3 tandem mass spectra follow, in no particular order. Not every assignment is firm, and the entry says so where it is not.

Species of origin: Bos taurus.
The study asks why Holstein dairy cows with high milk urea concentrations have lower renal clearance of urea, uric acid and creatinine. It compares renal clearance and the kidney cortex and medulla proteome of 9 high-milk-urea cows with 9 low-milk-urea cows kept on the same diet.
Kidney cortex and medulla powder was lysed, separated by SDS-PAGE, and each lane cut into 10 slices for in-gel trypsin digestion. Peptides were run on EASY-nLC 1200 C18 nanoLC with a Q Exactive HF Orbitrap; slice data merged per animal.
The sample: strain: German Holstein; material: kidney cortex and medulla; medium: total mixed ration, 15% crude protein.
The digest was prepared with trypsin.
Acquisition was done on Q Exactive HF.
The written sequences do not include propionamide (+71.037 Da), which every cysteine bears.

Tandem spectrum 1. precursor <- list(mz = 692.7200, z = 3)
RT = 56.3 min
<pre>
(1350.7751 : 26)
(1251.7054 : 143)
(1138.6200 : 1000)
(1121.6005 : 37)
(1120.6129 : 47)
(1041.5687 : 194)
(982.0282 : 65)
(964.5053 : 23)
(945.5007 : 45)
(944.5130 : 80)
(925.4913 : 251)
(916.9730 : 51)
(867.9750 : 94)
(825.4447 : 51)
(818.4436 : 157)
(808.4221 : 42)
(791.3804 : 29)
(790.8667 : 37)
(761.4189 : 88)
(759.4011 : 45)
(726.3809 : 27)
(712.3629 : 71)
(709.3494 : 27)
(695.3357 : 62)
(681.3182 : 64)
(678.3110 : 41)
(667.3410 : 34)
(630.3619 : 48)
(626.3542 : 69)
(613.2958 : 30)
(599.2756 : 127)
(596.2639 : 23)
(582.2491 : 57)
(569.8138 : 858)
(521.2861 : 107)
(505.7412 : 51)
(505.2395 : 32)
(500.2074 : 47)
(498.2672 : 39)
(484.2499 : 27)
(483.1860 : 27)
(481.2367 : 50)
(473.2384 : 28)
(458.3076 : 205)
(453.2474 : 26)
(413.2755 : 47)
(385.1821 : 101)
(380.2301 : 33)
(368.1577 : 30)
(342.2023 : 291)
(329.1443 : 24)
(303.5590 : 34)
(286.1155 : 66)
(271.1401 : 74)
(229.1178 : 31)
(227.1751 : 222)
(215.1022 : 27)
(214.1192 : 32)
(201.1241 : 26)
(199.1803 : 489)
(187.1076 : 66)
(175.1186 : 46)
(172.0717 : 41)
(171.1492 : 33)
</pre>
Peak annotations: 172.0717 NG internal, 175.1186 y1, 187.1076 DV-CO internal, 199.1803 a2, 201.1241 LD-CO internal, 214.1192 VN internal, 215.1022 DV internal, 227.1751 b2, 229.1178 LD internal, 271.1401 VNG internal, 286.1155 NGN internal, 329.1443 DVN internal, 342.2023 b3, 380.2301 PPGK internal, 385.1821 VNGN internal, 458.3076 y4, 521.2861 y10^2+, 569.8138 y11^2+, 626.3542 y12^2+, 630.3619 y6, 709.3494 b7-NH3, 726.3809 b7, 759.4011 y7, 761.4189 y15^2+, 808.4221 b8-NH3, 818.4436 y16^2+, 825.4447 b8, 867.9750 y17^2+, 916.9730 y18-NH3^2+, 925.4913 y18^2+, 944.5130 y9, 982.0282 y19^2+, 1041.5687 y10, 1120.6129 y11-H2O, 1121.6005 y11-NH3, 1138.6200 y11, 1251.7054 y12, 1350.7751 y13
Top candidate: ILDVNGNVLPPGKEGDIGIR
Assignment confidence: confident
Modifications: none
Elemental formula: C91H154N26O29
Precursor mass error: +0.3 ppm
Intensity explained: 83%
Protein: medium-chain acyl-CoA ligase (ACSM3, F1MES1)

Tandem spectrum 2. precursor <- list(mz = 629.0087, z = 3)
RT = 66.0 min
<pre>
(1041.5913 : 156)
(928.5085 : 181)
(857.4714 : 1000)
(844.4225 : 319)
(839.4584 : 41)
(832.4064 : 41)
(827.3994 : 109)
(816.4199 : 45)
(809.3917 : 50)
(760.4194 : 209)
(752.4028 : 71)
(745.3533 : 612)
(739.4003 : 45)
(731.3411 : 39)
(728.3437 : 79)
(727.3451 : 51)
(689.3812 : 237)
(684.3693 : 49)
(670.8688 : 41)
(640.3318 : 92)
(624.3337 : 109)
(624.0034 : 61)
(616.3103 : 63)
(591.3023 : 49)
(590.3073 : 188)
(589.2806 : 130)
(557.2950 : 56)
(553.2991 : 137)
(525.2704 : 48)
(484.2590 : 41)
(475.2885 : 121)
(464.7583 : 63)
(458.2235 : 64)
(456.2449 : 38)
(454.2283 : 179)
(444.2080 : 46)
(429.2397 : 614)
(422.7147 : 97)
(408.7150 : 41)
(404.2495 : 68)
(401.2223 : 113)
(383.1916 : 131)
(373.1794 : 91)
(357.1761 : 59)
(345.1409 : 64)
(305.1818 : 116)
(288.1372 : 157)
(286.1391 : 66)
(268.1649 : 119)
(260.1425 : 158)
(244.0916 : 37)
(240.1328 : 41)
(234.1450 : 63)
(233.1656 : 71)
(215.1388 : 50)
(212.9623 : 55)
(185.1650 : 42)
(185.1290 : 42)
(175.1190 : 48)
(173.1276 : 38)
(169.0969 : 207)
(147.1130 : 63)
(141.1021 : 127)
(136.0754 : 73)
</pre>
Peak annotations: 141.1021 AP-CO internal, 147.1130 y1, 169.0969 AP internal, 185.1290 LA internal, 215.1388 IT internal, 234.1450 y2, 240.1328 APA internal, 244.0916 NE internal, 260.1425 a2, 268.1649 PAV internal, 286.1391 AVD internal, 288.1372 b2, 305.1818 y3, 345.1409 TNE internal, 357.1761 AVDA internal, 383.1916 PAVD internal, 401.2223 b3, 404.2495 y4, 429.2397 y9^2+, 444.2080 TNEV internal, 454.2283 PAVDA internal, 456.2449 y10-NH3^2+, 458.2235 ITNE internal, 464.7583 y10^2+, 475.2885 y5, 484.2590 b4-H2O, 553.2991 PAVDAV internal, 616.3103 b5, 689.3812 y7, 727.3451 b6-H2O, 745.3533 b6, 760.4194 y8, 827.3994 b7-NH3, 839.4584 y9-H2O, 844.4225 b7, 857.4714 y9, 928.5085 y10, 1041.5913 y11
Top candidate: CIITNEVLAPAVDAVASK
Assignment confidence: confident
Modifications: only the fixed ones
Elemental formula: C82H141N21O27S
Precursor mass error: +0.9 ppm
Intensity explained: 77%
Protein: medium-chain acyl-CoA ligase (ACSM3, F1MES1)

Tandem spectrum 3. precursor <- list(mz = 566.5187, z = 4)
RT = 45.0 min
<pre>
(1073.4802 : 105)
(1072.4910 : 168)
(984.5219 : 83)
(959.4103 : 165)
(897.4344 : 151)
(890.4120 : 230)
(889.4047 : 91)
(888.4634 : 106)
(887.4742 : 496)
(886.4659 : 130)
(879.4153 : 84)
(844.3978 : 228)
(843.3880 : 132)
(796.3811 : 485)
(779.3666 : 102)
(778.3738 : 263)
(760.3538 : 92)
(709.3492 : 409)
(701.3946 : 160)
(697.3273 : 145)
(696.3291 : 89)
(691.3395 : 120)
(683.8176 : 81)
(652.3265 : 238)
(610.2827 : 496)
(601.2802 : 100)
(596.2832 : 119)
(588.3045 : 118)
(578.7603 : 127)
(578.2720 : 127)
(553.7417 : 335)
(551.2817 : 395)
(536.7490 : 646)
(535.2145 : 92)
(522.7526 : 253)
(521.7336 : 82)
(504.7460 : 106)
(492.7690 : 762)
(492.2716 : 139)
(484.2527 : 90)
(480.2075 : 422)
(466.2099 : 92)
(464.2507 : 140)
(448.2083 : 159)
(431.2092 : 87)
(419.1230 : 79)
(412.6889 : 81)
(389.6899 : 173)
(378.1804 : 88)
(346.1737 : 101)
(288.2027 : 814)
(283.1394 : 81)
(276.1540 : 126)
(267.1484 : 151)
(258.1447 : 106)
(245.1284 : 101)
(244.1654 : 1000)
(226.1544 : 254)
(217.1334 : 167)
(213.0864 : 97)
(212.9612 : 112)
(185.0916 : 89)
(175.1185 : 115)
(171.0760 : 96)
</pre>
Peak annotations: 226.1544 y2-H2O, 244.1654 y2, 346.1737 y7-H2O^2+, 389.6899 y8-H2O^2+, 464.2507 y4, 480.2075 b8^2+, 522.7526 y10^2+, 536.7490 b9^2+, 551.2817 y5, 596.2832 y11^2+, 601.2802 b10-H2O^2+, 652.3265 y6, 683.8176 b11^2+, 691.3395 y7-H2O, 709.3492 y7, 778.3738 y8-H2O, 796.3811 y8, 879.4153 y9-H2O, 897.4344 y9, 959.4103 b8, 1072.4910 b9
Top candidate: TKHNEMM[Oxidation]AIFFTSGTSGYPK
Assignment confidence: tentative
Other possibilities: TKHNEM[Oxidation]MAIFFTSGTSGYPK - tentative
Protein: medium-chain acyl-CoA ligase (ACSM3, F1MES1)